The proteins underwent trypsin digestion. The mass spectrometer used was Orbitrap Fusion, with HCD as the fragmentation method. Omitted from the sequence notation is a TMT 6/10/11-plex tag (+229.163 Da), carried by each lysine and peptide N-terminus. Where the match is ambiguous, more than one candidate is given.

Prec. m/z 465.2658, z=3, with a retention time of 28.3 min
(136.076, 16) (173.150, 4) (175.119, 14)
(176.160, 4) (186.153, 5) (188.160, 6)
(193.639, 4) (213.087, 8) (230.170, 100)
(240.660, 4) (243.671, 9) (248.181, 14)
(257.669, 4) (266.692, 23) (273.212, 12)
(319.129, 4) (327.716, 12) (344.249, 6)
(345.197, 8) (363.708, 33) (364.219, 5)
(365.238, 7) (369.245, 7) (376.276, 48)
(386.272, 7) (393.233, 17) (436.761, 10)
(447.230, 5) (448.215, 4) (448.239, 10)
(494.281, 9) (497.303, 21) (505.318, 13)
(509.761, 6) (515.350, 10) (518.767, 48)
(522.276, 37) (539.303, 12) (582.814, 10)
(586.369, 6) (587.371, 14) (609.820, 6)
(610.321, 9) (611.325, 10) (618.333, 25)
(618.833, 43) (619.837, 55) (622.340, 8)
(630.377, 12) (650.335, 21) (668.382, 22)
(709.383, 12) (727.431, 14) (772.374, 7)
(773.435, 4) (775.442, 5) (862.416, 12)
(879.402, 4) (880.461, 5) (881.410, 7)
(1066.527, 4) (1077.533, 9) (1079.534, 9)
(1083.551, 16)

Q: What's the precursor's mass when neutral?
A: 1392.776 Da, where the mass equals 3 times (m/z − 1.00728).

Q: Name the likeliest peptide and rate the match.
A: YEQPDRK
Posterior probability: 0.85

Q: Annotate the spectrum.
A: whole tag 230.170, y1 376.276, b2 522.276, y2++ 266.692, b3 650.335, b1 393.233, imm(Y) 136.076, y4-NH3 727.431, b5 862.416, y3-NH3 630.377, y2-NH3 515.350, y5++ 436.761, a2 494.281, a3 622.340, a1 365.238, b6++ 509.761, y4-NH3++ 364.219